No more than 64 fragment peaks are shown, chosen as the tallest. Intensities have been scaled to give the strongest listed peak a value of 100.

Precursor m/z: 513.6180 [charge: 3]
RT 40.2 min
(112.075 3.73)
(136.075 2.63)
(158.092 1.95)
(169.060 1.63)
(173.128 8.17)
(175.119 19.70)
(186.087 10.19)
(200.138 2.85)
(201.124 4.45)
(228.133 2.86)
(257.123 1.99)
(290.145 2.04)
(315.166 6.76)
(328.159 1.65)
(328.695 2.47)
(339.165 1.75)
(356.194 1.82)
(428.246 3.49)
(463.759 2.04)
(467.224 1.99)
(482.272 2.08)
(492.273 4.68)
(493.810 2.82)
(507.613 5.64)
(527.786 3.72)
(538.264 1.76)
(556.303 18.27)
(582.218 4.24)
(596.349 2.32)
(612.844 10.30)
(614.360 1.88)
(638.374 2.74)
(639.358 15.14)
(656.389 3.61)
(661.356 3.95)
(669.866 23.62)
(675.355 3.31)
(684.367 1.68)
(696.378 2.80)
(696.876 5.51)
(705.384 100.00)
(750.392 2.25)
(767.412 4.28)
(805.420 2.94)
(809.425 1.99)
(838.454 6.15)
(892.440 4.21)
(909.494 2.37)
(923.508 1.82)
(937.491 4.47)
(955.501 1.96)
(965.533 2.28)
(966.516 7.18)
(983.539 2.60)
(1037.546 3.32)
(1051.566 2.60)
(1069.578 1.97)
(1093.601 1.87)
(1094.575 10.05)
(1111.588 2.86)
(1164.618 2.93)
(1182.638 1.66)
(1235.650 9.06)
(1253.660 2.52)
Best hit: (+28.03)-TANLGAGAAQPLRDR
Estimated confidence: high, 90%
Molecular formula: C64H111N23O21; Calculated mass: 1537.8325 Da; Error: -0.2 ppm; Backbone bonds with an ion: 12 of 14; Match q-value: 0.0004; Source protein: Apolipoprotein E (Apoe, P08226); Organism: Mus musculus; Residues whose order the peaks leave open: A9-Q10, P11-L12
Fragment annotation:
y1-NH3 158.092
a2 173.128
y1 175.119
internal AN 186.087
internal NL-CO 200.138
b2 201.124
internal NL 228.133
internal GAGA 257.123
y2 290.145
b3 315.166
internal GAAQ 328.159
y5^2 328.695
internal ANLG 356.194
b4 428.246
y8^2 463.759
internal PLRD 482.272
y9^2 492.273
precursor-H2O^3 507.613
y10^2 527.786
b6 556.303
y12^2 612.844
y5-H2O 638.374
y5-NH3 639.358
y5 656.389
y13-NH3^2 661.356
y13^2 669.866
b8 684.367
y14-H2O^2 696.378
y14-NH3^2 696.876
y14^2 705.384
y6-NH3 767.412
y7-NH3 838.454
y8-NH3 909.494
y9-H2O 965.533
y9-NH3 966.516
y9 983.539
y10-NH3 1037.546
b12 1093.601
y11-NH3 1094.575
y11 1111.588

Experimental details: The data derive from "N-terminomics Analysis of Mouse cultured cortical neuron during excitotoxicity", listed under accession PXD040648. Derived from Mus musculus. Cleaved with trypsin. Instrument: LTQ Orbitrap; fragmentation: HCD.